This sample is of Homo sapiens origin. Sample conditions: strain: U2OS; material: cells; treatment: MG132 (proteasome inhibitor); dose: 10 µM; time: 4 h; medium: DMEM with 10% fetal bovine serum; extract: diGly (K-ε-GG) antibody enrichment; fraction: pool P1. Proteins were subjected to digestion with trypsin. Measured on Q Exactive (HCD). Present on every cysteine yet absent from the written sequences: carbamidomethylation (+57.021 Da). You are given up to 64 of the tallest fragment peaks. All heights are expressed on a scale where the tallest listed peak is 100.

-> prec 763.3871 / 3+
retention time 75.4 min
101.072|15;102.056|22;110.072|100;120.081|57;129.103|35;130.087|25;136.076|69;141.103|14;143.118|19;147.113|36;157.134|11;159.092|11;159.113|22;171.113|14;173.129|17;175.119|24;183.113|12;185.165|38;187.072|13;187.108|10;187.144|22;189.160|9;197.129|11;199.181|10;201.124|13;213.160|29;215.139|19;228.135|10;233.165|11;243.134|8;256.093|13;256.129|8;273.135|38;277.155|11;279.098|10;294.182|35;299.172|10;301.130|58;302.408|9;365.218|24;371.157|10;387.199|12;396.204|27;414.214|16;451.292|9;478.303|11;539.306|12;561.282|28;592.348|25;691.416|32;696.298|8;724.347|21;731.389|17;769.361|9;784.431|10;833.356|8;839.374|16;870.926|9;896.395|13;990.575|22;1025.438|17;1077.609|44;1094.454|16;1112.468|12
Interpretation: HYLFYDGESVSGK[GG]VNLAFK (firm)
Mods: a diglycine remnant of ubiquitin on K13; Formula: C106H154N26O31; Monoisotopic mass: 2287.1273 Da; Mass error: +5.3 ppm; Intensity explained: 69%; Cleavages seen: 16 of 18; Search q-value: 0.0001; Protein match: Vacuolar protein sorting-associated protein 26A (VPS26A, O75436); Location: 39-57; Measured neutral mass: 2287.139 Da
Peaks accounted for:
110.072	Imm-H
136.076	Imm-Y
301.130	b2
120.081	Imm-F
1077.609	y9
273.135	a2
147.113	y1
129.103	y1-H2O
294.182	y2
691.416	y6
561.282	b4
396.204	b3-H2O
592.348	y5
130.087	y1-NH3
365.218	y3
990.575	y8
102.056	Imm-E
159.113	int. SV-CO
724.347	b5
1025.438	b8
1094.454	b9-H2O
839.374	b6
414.214	b3
187.072	int. GE
896.395	b7
387.199	int. SGK[GG]
539.306	y9^2
1112.468	b9
183.113	y3^2
277.155	y2-NH3
478.303	y4
187.108	int. SV
228.135	int. NL
299.172	int. NLA
279.098	int. YD